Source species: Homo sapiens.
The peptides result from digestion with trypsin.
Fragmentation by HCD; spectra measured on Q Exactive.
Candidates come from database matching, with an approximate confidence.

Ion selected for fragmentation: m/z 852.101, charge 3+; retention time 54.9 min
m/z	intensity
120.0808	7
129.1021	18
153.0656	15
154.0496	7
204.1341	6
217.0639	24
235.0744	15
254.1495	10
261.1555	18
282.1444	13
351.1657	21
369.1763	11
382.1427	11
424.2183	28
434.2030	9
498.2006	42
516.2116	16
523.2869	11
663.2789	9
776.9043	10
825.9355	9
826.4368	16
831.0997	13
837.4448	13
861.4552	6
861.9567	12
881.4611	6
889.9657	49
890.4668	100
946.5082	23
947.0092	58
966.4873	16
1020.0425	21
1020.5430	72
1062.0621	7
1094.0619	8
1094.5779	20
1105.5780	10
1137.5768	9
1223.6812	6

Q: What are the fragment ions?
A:
* 204.1341 = y2 +GK
* 261.1555 = y3 +G
* 424.2183 = y4 +Y
* 523.2869 = y5 +V
* 837.4448 = y9
* 966.4873 = y10 +E
* 1094.5779 = y11 +K
* 825.9355 = y16²⁺
* 861.4552 = y17²⁺ +A
* 889.9657 = y18²⁺ +G
* 946.5082 = y19²⁺ +L
* 1020.0425 = y20²⁺ +F
* 282.1444 = b3 +[-17.0265]-QAV
* 369.1763 = b4 +S
* 516.2116 = b5 +M[+15.9949]
* 663.2789 = b6 +F
* 129.1021 = y1-H2O
* 881.4611 = y18-NH3²⁺
* 351.1657 = b4-H2O
* 498.2006 = b5-H2O
* 254.1495 = a3
* 217.0639 = internal SM[+15.9949]-H2O
* 235.0744 = internal SM[+15.9949]
* 382.1427 = internal SM[+15.9949]F
* 120.0808 = immonium F
* 826.4368 = y16²⁺ 13C
* 861.9567 = y17²⁺ 13C
* 890.4668 = y18²⁺ 13C

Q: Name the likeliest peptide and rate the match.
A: [-17.0265]-QAVSM[+15.9949]FLGAVEEAKKEGGTVVYGGK
P(correct): 99%
Lower-ranked matches: none in contention

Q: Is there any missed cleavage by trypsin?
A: missed=2; after K14 and K15.

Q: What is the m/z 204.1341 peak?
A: The ion observed at m/z 204.1341 is y2. It represents the last 2 residues (GK), charge 1+.

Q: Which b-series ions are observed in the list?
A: b3, b4, b5 and b6.

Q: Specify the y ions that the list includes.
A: y2, y3, y4, y5, y9, y10, y11, y16, y17, y18, y19 and y20.